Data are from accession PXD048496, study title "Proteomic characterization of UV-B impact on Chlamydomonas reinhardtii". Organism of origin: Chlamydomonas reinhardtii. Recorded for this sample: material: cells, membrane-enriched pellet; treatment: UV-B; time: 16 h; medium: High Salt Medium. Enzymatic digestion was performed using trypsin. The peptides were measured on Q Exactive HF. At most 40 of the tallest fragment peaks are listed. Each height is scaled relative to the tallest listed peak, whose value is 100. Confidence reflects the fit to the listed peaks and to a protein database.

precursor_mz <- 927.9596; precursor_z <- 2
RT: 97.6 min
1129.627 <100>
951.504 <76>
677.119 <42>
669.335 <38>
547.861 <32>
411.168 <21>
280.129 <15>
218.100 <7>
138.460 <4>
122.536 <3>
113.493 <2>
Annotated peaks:
y_11+: 1129.63
b_3+: 280.13
b_4+: 411.17
First choice: [Gln->pyro-Glu]-QAPMPMSPLESLASSAVR [60%]
Observed mass: 1853.905 Da